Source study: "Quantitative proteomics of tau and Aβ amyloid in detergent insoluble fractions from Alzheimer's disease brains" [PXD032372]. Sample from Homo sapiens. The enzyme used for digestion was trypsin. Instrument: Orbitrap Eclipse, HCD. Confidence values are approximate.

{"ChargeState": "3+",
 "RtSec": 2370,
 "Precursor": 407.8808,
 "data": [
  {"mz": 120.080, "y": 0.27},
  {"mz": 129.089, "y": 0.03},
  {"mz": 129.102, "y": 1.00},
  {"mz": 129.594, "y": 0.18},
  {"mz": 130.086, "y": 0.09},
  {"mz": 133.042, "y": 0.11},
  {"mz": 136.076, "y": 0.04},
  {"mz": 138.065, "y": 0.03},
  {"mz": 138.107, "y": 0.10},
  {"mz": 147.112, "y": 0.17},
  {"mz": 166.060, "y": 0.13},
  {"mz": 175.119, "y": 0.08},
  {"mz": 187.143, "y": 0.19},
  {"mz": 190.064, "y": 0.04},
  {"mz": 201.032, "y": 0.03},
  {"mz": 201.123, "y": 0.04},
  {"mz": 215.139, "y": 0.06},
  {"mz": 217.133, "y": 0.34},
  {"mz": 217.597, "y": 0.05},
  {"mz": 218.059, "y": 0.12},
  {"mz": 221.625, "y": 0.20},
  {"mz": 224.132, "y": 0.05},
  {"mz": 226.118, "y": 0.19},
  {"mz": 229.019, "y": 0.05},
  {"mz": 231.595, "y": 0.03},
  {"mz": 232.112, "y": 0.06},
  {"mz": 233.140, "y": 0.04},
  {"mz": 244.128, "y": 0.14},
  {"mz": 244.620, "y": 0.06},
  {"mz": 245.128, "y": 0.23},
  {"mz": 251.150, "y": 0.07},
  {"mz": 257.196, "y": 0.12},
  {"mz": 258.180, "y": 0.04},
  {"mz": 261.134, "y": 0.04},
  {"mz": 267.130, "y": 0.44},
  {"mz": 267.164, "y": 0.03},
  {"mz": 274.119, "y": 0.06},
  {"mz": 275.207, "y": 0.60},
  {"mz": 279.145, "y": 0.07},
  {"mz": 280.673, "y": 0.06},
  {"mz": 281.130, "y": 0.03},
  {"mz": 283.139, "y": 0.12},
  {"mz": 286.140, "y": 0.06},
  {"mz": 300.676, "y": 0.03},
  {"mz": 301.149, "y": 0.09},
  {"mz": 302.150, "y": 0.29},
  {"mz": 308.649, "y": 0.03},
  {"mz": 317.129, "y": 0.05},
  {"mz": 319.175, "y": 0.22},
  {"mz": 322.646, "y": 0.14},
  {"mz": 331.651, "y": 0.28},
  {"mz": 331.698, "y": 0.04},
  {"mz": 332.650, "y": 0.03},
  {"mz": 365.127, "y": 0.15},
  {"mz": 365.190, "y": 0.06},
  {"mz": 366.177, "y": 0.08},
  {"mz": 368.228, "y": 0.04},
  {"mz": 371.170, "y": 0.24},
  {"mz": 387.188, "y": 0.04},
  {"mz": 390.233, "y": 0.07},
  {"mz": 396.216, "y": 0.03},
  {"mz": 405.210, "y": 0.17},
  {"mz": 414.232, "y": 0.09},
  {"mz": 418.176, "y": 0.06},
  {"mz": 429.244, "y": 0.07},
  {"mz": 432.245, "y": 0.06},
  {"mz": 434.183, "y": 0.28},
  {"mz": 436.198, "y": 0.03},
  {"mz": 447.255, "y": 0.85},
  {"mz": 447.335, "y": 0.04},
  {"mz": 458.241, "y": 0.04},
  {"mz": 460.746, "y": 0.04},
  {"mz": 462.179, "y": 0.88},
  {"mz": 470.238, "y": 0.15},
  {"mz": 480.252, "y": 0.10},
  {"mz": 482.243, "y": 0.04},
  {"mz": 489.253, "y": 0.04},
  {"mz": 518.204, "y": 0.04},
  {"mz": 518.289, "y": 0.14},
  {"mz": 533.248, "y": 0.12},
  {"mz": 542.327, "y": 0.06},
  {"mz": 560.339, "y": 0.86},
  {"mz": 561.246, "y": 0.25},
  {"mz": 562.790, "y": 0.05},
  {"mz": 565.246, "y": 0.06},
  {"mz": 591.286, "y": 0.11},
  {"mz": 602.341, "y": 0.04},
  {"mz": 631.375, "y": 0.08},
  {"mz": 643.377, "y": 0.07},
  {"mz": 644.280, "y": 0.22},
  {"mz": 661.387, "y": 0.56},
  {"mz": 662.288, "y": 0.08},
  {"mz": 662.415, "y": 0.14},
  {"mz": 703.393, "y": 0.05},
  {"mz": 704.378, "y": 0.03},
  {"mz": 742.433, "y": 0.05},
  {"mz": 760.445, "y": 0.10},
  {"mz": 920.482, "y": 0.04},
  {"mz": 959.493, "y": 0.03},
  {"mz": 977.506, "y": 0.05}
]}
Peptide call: PFGC(cam)VTLGDKK (almost certain, 99%)
Modified residues: carbamidomethylation on C4; Molecular formula: C54H88N14O16S; Matched intensity: 68%; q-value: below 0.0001; Source protein: CaM kinase-like vesicle-associated protein (CAMKV, Q8NCB2); Protein positions: 2-12; Protein's organism: Homo sapiens; Residues the ladder does not order: none
Annotation: 147.112 (y1+) | 275.207 (y2+) | 138.107 (y2++) | 390.233 (y3+) | 447.255 (y4+) | 224.132 (y4++) | 560.339 (y5+) | 280.673 (y5++) | 661.387 (y6+) | 920.482 (y8+) | 460.746 (y8++) | 977.506 (y9+) | 489.253 (y9++) | 562.790 (y10++) | 245.128 (b2+) | 302.150 (b3+) | 462.179 (b4+) | 561.246 (b5+) | 662.288 (b6+) | 129.102 (y1-H2O+) | 130.086 (y1-NH3+) | 257.196 (y2-H2O+) | 258.180 (y2-NH3+) | 129.594 (y2-NH3++) | 429.244 (y4-H2O+) | 542.327 (y5-H2O+) | 643.377 (y6-H2O+) | 959.493 (y9-H2O+) | 480.252 (y9-H2O++) | 644.280 (b6-H2O+) | 217.133 (a2+) | 434.183 (a4+) | 533.248 (a5+) | 187.143 (internal-TL-CO) | 190.064 (internal-GC(cam)-CO) | 201.123 (internal-VT) | 215.139 (internal-TL) | 218.059 (internal-GC(cam)) | 244.128 (internal-DK) | 286.140 (internal-LGD) | 301.149 (internal-GDK) | 317.129 (internal-GC(cam)V) | 365.127 (internal-FGC(cam)) | 387.188 (internal-TLGD) | 414.232 (internal-LGDK) | 418.176 (internal-GC(cam)VT) | 120.080 (imm F) | 133.042 (imm C(cam))